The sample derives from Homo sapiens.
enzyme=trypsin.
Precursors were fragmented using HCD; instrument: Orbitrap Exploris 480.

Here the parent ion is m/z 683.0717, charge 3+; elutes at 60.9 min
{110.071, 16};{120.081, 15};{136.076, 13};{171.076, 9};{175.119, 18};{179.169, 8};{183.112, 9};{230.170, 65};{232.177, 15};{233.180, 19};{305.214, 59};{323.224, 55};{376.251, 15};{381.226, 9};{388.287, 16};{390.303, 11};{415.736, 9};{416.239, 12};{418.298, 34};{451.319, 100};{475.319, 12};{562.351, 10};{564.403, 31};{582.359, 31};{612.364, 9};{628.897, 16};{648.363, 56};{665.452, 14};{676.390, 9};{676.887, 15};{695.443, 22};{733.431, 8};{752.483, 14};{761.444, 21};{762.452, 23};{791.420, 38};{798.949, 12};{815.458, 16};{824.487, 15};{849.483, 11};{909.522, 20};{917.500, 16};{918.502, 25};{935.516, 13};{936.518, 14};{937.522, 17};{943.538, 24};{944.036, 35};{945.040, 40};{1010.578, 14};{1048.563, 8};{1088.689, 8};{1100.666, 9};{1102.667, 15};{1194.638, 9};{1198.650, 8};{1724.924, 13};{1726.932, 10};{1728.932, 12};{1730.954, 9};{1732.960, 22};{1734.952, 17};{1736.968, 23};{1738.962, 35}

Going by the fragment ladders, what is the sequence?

Taking the precursor at m/z 683.0717 with its charge of 3+, we get a neutral mass of 2046.193 Da.

y ions in order from the C-terminus, measured from water plus a proton (19.018):
y1 451.319: +432.301 = K(+304.21)
y2 582.359: +131.040 = M
y3 695.443: +113.084 = L/I
y4 824.487: +129.044 = E
Gap from the last y ion to MH+: 1222.71 = residues not identified by this step

The b ions, taken from the N-terminus, build up from a proton (1.007):
b1 418.298: +417.291 = L/I with the terminal +304.21
b2 475.319: +57.021 = G
b3 562.351: +87.032 = S
b4 676.390: +114.039 = N
b5 791.420: +115.030 = D

Joining the ladders at b 791.420 and y 824.487: 432.30 = K(+304.21)

The matching sequence is [TMTpro]-LGSNDK[TMTpro]EIMK[TMTpro], which has a calculated mass of 2046.196 Da. The mass differences alone cannot distinguish L from I.

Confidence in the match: 0.99
Marked peaks:
ion	m/z
y1	451.319
y2	582.359
y3	695.443
y4	824.487
y5(2+)	628.897
y9(2+)	815.458
b1	418.298
b2	475.319
b3	562.351
b4	676.390
b5	791.420
b6(2+)	612.364
b7(2+)	676.887
b8(2+)	733.431
b9(2+)	798.949
a1	390.303
tag ion	305.214
Looks chimeric with: [TMTpro]-ATGGGLSSVGGGSSTIK[TMTpro] (3+), giving y2 564.403, b5 648.363, y3 665.452, y4 752.483, b6 761.444, b8 935.516, y8 1010.578